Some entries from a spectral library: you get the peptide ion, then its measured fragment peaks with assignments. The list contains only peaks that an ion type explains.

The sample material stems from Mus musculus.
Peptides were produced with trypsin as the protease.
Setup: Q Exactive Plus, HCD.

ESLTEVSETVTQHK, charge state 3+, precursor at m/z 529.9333
- (110.071 221) = imm. H
- (147.112 140) = y(1)+
- (173.128 238) = int(SL-CO)
- (183.112 152) = int(SL-H2O)
- (187.143 169) = int(LT-CO)
- (189.087 271) = a(2)+
- (197.128 135) = int(LT-H2O)
- (199.071 281) = b(2)-H2O+
- (201.122 390) = int(SL)
- (203.102 380) = int(TE-CO)
- (213.086 172) = int(TE-H2O)
- (215.138 274) = int(LT)
- (217.081 267) = b(2)+
- (231.097 839) = int(TE)
- (266.158 198) = y(2)-H2O+
- (284.171 415) = y(2)+
- (312.153 148) = b(3)-H2O+
- (330.164 154) = b(3)+
- (413.201 315) = b(4)-H2O+
- (465.236 319) = y(8)++
- (513.276 758) = y(4)+
- (514.770 280) = y(9)++
- (612.346 347) = y(5)+
- (629.814 161) = y(11)++
- (713.391 665) = y(6)+
- (842.435 300) = y(7)+
- (911.454 136) = y(8)-H2O+
- (929.465 999) = y(8)+
- (1028.534 299) = y(9)+
Confidence: 0.99

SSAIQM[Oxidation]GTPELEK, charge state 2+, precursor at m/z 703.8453
- (101.071 134) = imm. Q
- (102.055 115) = imm. E
- (129.102 348) = y(1)-H2O+
- (130.086 221) = y(1)-NH3+
- (147.113 327) = y(1)+
- (157.060 228) = b(2)-H2O+
- (175.071 106) = b(2)+
- (227.101 108) = int(PE)
- (228.097 999) = b(3)-H2O+
- (242.150 124) = int(IQ)
- (246.108 696) = b(3)+
- (258.145 188) = y(2)-H2O+
- (276.154 114) = y(2)+
- (331.197 239) = a(4)+
- (359.193 168) = b(4)+
- (389.238 220) = y(3)+
- (469.228 133) = int(PELE)
- (515.747 245) = y(9)-H2O++
- (615.334 885) = y(5)+
- (773.402 504) = y(7)+
- (856.439 264) = y(8)-CH4SO+
- (920.435 460) = y(8)+
- (984.495 151) = y(9)-CH4SO+
- (1031.473 368) = y(9)-NH3+
- (1048.499 217) = y(9)+
Confidence: 0.99

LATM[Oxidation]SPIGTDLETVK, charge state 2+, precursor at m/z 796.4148
- (129.102 505) = y(1)-H2O+
- (130.086 188) = y(1)-NH3+
- (147.112 362) = y(1)+
- (157.133 66) = a(2)+
- (167.081 99) = int(SP-H2O)
- (173.128 135) = int(TV-CO)
- (185.091 105) = int(SP)
- (185.128 215) = b(2)+
- (201.123 129) = int(TV)
- (231.079 105) = int(TM[Oxidation]-H2O)
- (249.089 276) = int(TM[Oxidation])
- (268.166 175) = b(3)-H2O+
- (286.176 195) = b(3)+
- (336.121 174) = int(TM[Oxidation]S)
- (347.228 113) = y(3)+
- (502.237 65) = b(5)-H2O+
- (571.305 121) = y(11)-H2O++
- (589.352 143) = y(5)+
- (704.379 142) = y(6)+
- (805.427 109) = y(7)+
- (862.452 495) = y(8)+
- (1072.586 999) = y(10)+
- (1159.621 575) = y(11)+
Confidence: 0.99